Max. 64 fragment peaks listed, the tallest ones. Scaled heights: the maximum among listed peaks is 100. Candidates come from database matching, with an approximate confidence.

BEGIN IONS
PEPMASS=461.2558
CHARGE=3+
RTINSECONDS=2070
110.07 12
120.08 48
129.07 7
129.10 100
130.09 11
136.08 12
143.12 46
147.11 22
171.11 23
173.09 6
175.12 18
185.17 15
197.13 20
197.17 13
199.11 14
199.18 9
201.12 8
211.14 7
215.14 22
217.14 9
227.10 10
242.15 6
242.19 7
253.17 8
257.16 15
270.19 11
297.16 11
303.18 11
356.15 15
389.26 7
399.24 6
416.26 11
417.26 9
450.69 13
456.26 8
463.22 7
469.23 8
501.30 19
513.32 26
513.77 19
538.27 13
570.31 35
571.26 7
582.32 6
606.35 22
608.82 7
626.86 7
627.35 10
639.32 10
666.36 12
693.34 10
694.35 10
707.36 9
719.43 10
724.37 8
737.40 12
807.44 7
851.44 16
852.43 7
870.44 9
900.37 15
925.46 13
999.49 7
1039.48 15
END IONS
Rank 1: ELLDRGANPLQR [99%]
Modified residues: none; Intensity explained: 25%; Bond coverage: 9 of 11; Protein: Mitochondrial disaggregase (Clpb, Q60649); Protein positions: 254-265; Organism: Mus musculus; Observed mass: 1380.746 Da
Peak identities: y1 at 175.12; a2 at 215.14; y4(2+) at 257.16; y2 at 303.18; y3 at 416.26; y8(2+) at 456.26; y4 at 513.32; y9(2+) at 513.77; y10(2+) at 570.31; y11(2+) at 626.86; b5 at 627.35; b6-H2O at 666.36; b7-H2O at 737.40; b8-H2O at 851.44; b8-NH3 at 852.43

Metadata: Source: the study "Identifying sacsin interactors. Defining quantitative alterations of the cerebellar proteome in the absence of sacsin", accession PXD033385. The study's record names Homo sapiens and Mus musculus. Cleaved with trypsin. Fragmentation | HCD.